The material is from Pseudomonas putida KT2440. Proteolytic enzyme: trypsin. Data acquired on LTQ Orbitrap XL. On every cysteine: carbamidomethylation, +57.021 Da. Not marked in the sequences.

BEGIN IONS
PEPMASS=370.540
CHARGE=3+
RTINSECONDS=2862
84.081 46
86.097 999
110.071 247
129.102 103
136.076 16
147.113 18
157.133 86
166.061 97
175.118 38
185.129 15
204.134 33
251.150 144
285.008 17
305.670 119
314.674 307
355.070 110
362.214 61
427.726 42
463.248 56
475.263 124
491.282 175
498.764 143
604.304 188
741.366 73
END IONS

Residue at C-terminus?
Arginine [R].

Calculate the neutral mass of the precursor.
Taking the proton mass 1.00728 off the m/z and then multiplying by 3 gives 1108.598 Da.

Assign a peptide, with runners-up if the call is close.
IAALHESGGVR [very strong]

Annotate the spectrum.
175.118 [y1] | 475.263 [y5] | 604.304 [y6] | 741.366 [y7] | 427.726 [y8^2] | 463.248 [y9^2] | 498.764 [y10^2] | 185.129 [b2] | 157.133 [a2] | 251.150 [internal LH] | 86.097 [Imm-L/I] | 110.071 [Imm-H]

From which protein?
histidine kinase (PP_0769, Q88PS9), residues 199 to 209.

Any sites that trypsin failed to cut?
There are none.

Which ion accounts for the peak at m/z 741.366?
The ion at m/z 741.366 is y7, corresponding to the last 7 residues (HESGGVR), charge 1+.